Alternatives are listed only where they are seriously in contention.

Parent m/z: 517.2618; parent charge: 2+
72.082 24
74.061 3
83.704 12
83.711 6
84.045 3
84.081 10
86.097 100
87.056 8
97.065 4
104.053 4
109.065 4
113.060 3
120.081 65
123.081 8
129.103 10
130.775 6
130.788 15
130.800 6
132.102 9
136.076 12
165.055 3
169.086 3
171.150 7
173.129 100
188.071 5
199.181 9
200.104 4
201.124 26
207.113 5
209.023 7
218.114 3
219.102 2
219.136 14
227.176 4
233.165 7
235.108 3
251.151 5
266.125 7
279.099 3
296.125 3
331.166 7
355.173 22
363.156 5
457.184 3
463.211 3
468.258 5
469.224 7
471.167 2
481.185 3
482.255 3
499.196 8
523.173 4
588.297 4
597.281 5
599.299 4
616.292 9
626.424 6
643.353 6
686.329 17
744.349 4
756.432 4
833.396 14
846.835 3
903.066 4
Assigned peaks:
ion	m/z
Imm-L/I	86.097
a2	173.129
Imm-F	120.081
b2	201.124
y3	355.173
y6	686.329
y7	833.396
SMLH internal	469.224
HQ internal	266.125
y4	468.258
FS-CO internal	207.113
LH internal	251.151
y2-H2O	200.104
y5	599.299
Imm-M	104.053
Imm-Q-NH3	84.045
FS internal	235.108
y2	218.114
Peptide call: SLFSMLHQA
Probability: 0.99
Alternative assignments: none
Modifications: none; Explained intensity: 57%; Bond coverage: 6 of 8; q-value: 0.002; Organism: Homo sapiens; Neutral mass: 1032.509 Da; Order taken from the database: S1-L2, Q8-A9

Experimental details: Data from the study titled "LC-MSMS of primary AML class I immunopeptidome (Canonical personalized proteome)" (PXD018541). Sample origin: Homo sapiens. The sample: material: leukemic blasts; clinical group: acute myeloid leukemia; extract: MHC class I peptides. Digestion enzyme: none used. Instrument of acquisition: Q Exactive HF.